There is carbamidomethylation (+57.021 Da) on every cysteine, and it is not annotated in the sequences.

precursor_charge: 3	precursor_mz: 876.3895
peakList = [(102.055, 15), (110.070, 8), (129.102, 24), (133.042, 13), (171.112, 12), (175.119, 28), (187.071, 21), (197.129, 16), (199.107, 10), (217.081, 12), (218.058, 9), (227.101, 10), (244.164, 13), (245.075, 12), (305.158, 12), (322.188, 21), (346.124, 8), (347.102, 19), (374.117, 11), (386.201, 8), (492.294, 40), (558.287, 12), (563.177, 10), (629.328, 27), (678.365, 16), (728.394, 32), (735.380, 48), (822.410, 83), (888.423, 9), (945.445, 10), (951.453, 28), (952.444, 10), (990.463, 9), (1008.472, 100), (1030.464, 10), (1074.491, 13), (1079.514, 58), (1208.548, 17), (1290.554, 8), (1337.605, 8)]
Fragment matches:
  175.119 y1+ +R
  322.188 y2+ +F
  492.294 y4+ +GI
  678.365 y6+ +GE
  735.380 y7+ +G
  822.410 y8+ +S
  951.453 y9+ +E
  1008.472 y10+ +G
  1079.514 y11+ +A
  1208.548 y12+ +E
  1337.605 y13+ +E
  386.201 b3+ +KQE
  558.287 b5+ +TA
  629.328 b6+ +A
  728.394 b7+ +V
  888.423 b8+ +C
  945.445 b9+ +G
  1074.491 b10+ +E
  1290.554 b12+ +TD
  305.158 y2-NH3+
  990.463 y10-H2O+
  171.112 internal AV
  187.071 internal GE
  217.081 internal TD
  218.058 internal CG
  245.075 internal DE
  346.124 internal ETD
  347.102 internal CGE
  374.117 internal DEE
  102.055 immonium E
  133.042 immonium C(cam)
Best hit: KQETAAVCGETDEEAGESGGEGIFR 0.99
Elemental formula: C106H167N31O45S
Calculated monoisotopic mass: 2626.1453 Da
Error: +0.5 ppm
Share of listed intensity explained: 87%
Bond coverage: 18 of 24
Precursor neutral mass: 2626.147 Da

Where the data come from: Sample conditions: run type: standard. How were the ions fragmented? By HCD. These are synthetic peptides, not a digest.